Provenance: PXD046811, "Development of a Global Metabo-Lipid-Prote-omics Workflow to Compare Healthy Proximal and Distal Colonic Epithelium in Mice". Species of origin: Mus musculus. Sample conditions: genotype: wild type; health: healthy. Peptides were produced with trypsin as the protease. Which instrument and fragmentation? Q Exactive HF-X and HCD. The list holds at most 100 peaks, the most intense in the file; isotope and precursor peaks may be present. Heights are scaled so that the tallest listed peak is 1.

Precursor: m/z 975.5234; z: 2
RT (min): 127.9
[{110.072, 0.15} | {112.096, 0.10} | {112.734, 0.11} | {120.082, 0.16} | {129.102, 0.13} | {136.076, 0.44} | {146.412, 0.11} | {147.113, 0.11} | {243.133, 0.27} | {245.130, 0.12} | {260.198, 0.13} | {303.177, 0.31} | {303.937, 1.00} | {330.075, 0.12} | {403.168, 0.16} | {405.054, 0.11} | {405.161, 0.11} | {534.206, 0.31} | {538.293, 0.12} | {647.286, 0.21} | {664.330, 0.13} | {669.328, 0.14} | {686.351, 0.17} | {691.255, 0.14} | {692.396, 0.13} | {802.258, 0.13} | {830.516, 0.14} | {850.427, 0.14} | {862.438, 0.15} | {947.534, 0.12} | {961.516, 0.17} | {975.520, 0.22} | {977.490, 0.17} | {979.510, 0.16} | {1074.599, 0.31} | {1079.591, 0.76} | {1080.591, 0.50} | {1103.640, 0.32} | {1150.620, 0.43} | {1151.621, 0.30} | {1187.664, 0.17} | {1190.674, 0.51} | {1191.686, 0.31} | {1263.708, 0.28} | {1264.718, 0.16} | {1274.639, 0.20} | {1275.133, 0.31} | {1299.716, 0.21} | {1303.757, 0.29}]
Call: IMC[+57.0215]EILSGLQLGDFLIK [firm, 99%]
Modified residues: carbamidomethylation on C3
Molecular formula: C88H148N20O25S2
Theoretical neutral mass: 1949.0366 Da
Error: -2.2 ppm
Cleavages seen: 9 of 16
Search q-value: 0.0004
Protein: Histidine--tRNA ligase, mitochondrial (Hars2, Q99KK9)
Protein positions: 194-210
Organism: Mus musculus
Neutral mass: 1949.032 Da
Residues whose order the peaks leave open: I1-M2, G8-L11, G12-L15
Matched peaks:
* 1190.674 = y11
* 1103.640 = y10
* 1191.686 = y11 isotope
* 534.206 = b4
* 1303.757 = y12
* 975.520 = precursor++
* 647.286 = b5
* 120.082 = imm(F)
* 129.102 = y1-H2O
* 260.198 = y2
* 692.396 = y6
* 245.130 = b2
* 405.161 = b3
* 147.113 = y1